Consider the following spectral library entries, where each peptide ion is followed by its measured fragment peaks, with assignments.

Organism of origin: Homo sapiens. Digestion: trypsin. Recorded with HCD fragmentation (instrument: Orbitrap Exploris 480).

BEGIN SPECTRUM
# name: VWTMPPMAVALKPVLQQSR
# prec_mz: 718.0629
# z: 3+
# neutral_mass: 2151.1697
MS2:
(120.0809 42)
(127.0867 297)
(129.1024 106)
(130.0652 103)
(132.0809 46)
(136.0758 39)
(147.1129 17)
(157.0974 22)
(159.0917 93) "W immonium"
(175.1191 28) "y1+"
(185.1650 56) "int. VL-CO"
(187.0867 102)
(187.1077 18)
(201.1060 16) "int. MP-CO"
(205.1005 30) "int. TM-CO"
(213.1599 47) "int. VL"
(229.1005 15) "int. MP"
(233.0955 29) "int. TM"
(244.1654 15)
(251.1214 15) "y4-NH3++"
(252.1345 21)
(258.1449 14)
(258.1602 160) "a2+"
(270.1239 18) "int. WT-H2O"
(270.1447 41)
(286.1552 198) "b2+"
(288.1344 19) "int. WT"
(300.1374 17) "int. PMA"
(326.1526 34) "int. MPP"
(343.1775 18)
(369.1922 96) "b3-H2O+"
(387.2026 144) "b3+"
(397.1906 65) "int. PPMA"
(414.2408 22) "y7++"
(424.2346 30)
(468.2632 21)
(470.2437 18) "int. PMAVA"
(496.2584 72) "int. PPMAV"
(500.2322 15) "b4-H2O+"
(545.6516 54)
(567.2952 65) "int. PPMAVA"
(631.3522 23) "y5+"
(680.3796 62)
(699.3870 44)
(700.3723 42)
(769.4476 127) "y14++"
(808.4738 74)
(809.9603 15)
(810.4572 21)
(817.9735 1000)
(827.4729 399) "y7+"
(883.4949 72) "y16++"
(934.0182 81) "y17++"
(943.5093 32)
(955.5688 131) "y8+"
(1068.6511 91) "y9+"
(1090.5800 23)
(1139.6886 168) "y10+"
(1221.6140 32)
(1238.7563 72) "y11+"
(1309.7904 46) "y12+"
(1440.8367 32) "y13+"
(1537.8875 117) "y14+"
(1634.9406 24)
END SPECTRUM
Conf.: high

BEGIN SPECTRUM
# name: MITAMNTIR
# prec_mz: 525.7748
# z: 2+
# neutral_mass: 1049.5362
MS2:
(120.0809 33)
(129.1025 57)
(130.0865 23)
(136.0758 24)
(143.1182 17)
(145.0973 52) "int. TA-CO"
(147.1131 21)
(153.1024 15)
(156.0766 11)
(158.0926 13) "y1-NH3+"
(169.1338 14)
(172.1157 242)
(173.0923 37) "int. TA"
(173.1289 16)
(175.1191 88) "y1+"
(185.1651 69)
(187.1443 12) "int. IT-CO"
(197.1287 14) "int. IT-H2O"
(201.1056 16)
(201.1239 10)
(213.1596 16)
(215.1394 24) "int. IT"
(217.0819 12)
(217.1371 810) "a2+"
(223.1554 11)
(228.1344 10)
(228.5910 12)
(245.1321 126) "b2+"
(251.1032 18)
(251.1506 14)
(266.1620 16)
(284.1719 12)
(288.2035 18) "y2+"
(328.1698 26) "b3-H2O+"
(346.1797 32) "b3+"
(389.2495 19) "y3+"
(397.1873 16)
(399.2053 14) "b4-H2O+"
(436.2288 18)
(486.2678 19) "y4-NH3+"
(501.2117 12)
(503.2939 73) "y4+"
(516.7714 10) "prec-H2O++"
(564.2782 12)
(597.2999 12)
(617.3102 15) "y5-NH3+"
(634.3339 188) "y5+"
(674.3237 14)
(705.3712 221) "y6+"
(736.4359 15)
(762.3919 54)
(788.4095 24) "y7-H2O+"
(789.3944 33) "y7-NH3+"
(806.4188 1000) "y7+"
(816.4044 31)
(849.5171 12)
(901.4932 20) "y8-H2O+"
(919.5035 95) "y8+"
(965.4982 11)
END SPECTRUM
Conf.: high

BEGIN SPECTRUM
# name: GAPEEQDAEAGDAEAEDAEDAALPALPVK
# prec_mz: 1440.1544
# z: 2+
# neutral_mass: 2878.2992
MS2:
(147.1129 100) "y1+"
(169.0970 66) "int. AP"
(169.1337 56) "int. PV-CO"
(197.1286 46) "int. PV"
(199.1073 40) "int. PE-CO"
(227.1031 140) "int. PE"
(228.5779 137)
(228.5954 51)
(258.1084 35) "int. EQ"
(282.1808 68) "int. ALP"
(316.1136 31) "int. DAE"
(343.2342 597) "y3+"
(355.1245 40)
(356.1452 188) "int. PEE"
(373.1710 49)
(426.1603 41)
(444.1725 52) "int. EQDA"
(456.3181 93) "y4+"
(484.2033 219) "b5+"
(527.3539 37) "y5+"
(573.2151 46)
(581.2178 52)
(599.2304 278) "int. PEEQD"
(612.2631 43) "b6+"
(624.4077 1000) "y6+"
(652.2541 42)
(670.2728 73) "int. PEEQDA"
(737.4928 141) "y7+"
(781.3047 41) "b8-NH3+"
(782.2983 31)
(798.3296 85) "b8+"
(799.3141 122)
(808.5240 65) "y8+"
(870.3487 85)
(879.5645 103) "y9+"
(909.3503 44) "b9-H2O+"
(927.3672 98) "b9+"
(994.5922 53) "y10+"
(998.4045 69) "b10+"
(1042.3905 67)
(1124.6320 45)
(1145.4198 44)
(1194.6731 88) "y12+"
(1242.4889 61)
(1309.7068 70) "y13+"
(1310.7048 84) "y13+ iso1"
(1368.1250 44)
(1376.6262 115)
(1509.7816 103) "y15+"
(1510.7825 171) "y15+ iso1"
(1638.8254 42) "y16+"
(1639.8364 86)
(1709.8510 71) "y17+"
(1710.8560 117) "y17+ iso1"
(1824.8705 36) "y18+"
(1825.8795 60) "y18+ iso1"
(1881.9064 111) "y19+"
(1882.9128 162) "y19+ iso1"
(1952.9469 78) "y20+"
(1953.9441 175) "y20+ iso1"
(2083.0020 63)
(2083.9802 46)
(2154.0222 53)
(2269.0437 47)
END SPECTRUM
Conf.: high